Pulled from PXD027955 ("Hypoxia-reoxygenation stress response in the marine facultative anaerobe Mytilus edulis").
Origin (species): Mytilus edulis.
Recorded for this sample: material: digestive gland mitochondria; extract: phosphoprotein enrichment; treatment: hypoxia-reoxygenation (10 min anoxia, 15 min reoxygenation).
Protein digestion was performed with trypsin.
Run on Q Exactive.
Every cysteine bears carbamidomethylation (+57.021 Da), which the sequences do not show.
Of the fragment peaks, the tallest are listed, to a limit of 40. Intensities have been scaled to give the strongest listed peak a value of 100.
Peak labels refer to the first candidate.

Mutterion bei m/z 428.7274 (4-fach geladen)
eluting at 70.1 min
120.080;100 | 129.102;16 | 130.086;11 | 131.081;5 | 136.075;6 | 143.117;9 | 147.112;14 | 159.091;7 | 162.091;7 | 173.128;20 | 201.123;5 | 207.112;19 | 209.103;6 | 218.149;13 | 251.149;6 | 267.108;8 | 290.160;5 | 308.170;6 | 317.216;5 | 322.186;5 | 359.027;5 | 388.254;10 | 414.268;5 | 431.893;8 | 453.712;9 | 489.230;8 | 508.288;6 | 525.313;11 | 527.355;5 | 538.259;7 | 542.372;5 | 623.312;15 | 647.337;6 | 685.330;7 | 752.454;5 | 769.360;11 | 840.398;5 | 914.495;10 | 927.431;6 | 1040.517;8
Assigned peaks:
| m/z | ion |
|---|---|
| 120.080 | Imm-F |
| 207.112 | a2 |
| 129.102 | y1-H2O |
| 147.112 | y1 |
| 218.149 | y2 |
| 525.313 | y5 |
| 130.086 | y1-NH3 |
| 388.254 | y4 |
| 267.108 | int. HE |
| 431.893 | y11 3+ |
| 685.330 | b6 |
| 251.149 | int. IH |
| 308.170 | int. HAV |
| 508.288 | y5-NH3 |
| 647.337 | y11 2+ |
| 209.103 | int. HA |
| 317.216 | y3 |
| 322.186 | int. AIH |
| 201.123 | y2-NH3 |
Ranked matches:
  FSAIHEFQNLHAVAK, 99%
Chemical formula: C79H118N22O21 | Theoretical neutral mass: 1710.8842 Da | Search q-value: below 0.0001 | Protein's organism: Mytilus edulis | Neutral mass: 1710.880 Da